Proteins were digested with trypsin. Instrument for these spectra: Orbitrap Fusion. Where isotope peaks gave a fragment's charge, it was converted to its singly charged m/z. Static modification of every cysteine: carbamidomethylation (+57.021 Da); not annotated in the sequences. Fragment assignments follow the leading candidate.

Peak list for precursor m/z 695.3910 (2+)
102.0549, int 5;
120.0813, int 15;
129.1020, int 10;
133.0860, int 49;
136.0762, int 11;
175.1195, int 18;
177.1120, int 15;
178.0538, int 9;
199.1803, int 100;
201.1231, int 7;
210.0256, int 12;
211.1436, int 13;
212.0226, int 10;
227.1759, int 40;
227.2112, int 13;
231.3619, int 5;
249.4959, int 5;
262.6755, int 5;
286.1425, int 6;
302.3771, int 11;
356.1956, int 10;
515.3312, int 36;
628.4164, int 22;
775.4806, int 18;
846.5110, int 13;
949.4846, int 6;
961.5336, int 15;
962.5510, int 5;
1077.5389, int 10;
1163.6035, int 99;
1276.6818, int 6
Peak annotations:
y1 +R: 175.1195
y5: 515.3312
y6 +L: 628.4164
y7 +F: 775.4806
y8 +A: 846.5110
y9 +D: 961.5336
y11 +SD: 1163.6035
y12 +L: 1276.6818
b2 +LL: 227.1759
a2: 199.1803
internal LS: 201.1231
immonium F: 120.0813
Interpretation: LLSDDAFLGALVR, 99%
PTMs: none | Bond coverage: 8 of 12 | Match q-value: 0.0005 | Neutral mass: 1388.767 Da | Stretches of unproven order: S3-D4, G9-V12